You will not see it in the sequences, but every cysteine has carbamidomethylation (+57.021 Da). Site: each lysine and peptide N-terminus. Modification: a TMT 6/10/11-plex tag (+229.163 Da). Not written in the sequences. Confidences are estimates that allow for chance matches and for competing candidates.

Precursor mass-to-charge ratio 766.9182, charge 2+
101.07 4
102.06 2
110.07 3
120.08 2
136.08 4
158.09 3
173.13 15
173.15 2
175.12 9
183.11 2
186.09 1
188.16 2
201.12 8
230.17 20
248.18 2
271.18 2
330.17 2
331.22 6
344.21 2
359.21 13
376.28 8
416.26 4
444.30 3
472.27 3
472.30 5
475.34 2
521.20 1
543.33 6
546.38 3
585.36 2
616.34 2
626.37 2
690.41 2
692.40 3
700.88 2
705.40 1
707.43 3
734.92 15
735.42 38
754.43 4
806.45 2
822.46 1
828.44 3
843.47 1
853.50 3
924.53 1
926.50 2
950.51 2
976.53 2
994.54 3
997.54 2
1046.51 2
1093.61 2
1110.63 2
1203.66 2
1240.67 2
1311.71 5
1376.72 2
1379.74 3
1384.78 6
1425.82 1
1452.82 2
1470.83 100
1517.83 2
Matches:
* ELAM[+15.9949]QVAEQLR | good
Mods: oxidation on M4
Bond coverage: 7 of 10
Taxon: Staphylococcus aureus
Ions assigned: {"y1+": 175.12, "y3+": 416.26, "y5+": 616.34, "y7+": 843.47, "b1+": 359.21, "b2+": 472.30, "b3+": 543.33, "y1-NH3+": 158.09, "y2-NH3+": 271.18, "y8-CH4SO+": 926.50, "y9-CH4SO+": 997.54, "y10-CH4SO+": 1110.63, "b4-CH4SO+": 626.37, "b5-CH4SO+": 754.43, "b6-CH4SO+": 853.50, "b7-CH4SO+": 924.53, "a1+": 331.22, "a2+": 444.30, "parent-CH4SO++": 734.92, "imm. Q": 101.07, "imm. E": 102.06, "intact tag": 230.17}

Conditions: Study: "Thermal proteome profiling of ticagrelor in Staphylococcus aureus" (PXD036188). Sampled organism(s): Staphylococcus aureus. Sample conditions: tmt mix: ticagrelor doses and temperatures (2D thermal proteome profiling). The peptides come from proteins digested with trypsin. What were the spectra measured on? Q Exactive.